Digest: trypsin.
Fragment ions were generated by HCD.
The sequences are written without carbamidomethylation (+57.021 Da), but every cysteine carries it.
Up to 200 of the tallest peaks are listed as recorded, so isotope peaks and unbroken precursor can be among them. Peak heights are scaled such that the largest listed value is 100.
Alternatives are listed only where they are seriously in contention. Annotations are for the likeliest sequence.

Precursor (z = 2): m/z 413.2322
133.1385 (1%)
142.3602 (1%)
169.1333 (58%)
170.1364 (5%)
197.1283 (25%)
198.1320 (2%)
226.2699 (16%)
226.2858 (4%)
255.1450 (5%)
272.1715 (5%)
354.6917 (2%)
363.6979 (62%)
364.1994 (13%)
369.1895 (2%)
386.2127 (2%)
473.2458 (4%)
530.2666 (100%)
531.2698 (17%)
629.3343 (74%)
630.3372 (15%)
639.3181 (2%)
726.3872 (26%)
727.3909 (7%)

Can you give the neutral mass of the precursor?
The neutral mass is 824.450 Da, from (m/z − 1.00728) × 2.

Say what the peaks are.
272.1715 = y2, 386.2127 = y3, 473.2458 = y4, 530.2666 = y5, 629.3343 = y6, 726.3872 = y7, 363.6979 = y7^2+, 197.1283 = b2, 255.1450 = y2-NH3, 369.1895 = y3-NH3, 354.6917 = y7-H2O^2+, 169.1333 = a2, 170.1364 = a2 iso1, 198.1320 = b2 iso1, 364.1994 = y7^2+ iso1, 531.2698 = y5 iso1, 630.3372 = y6 iso1, 727.3909 = y7 iso1

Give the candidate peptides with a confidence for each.
VPVGSNPR (confidence 99%)

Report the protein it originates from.
Large ribosomal subunit protein bL28c (CHLRE_06g265800v5, A8HWS8, Chlamydomonas reinhardtii), residues 130 to 137.

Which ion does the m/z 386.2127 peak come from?
That's y3 at m/z 386.2127, in other words the last 3 residues (NPR), charge 1+.

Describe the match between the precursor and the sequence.
Calc. m/z 413.2325, error -0.7 ppm.

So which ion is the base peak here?
What appears at m/z 530.2666 is y5, namely the last 5 residues (GSNPR), charge 1+.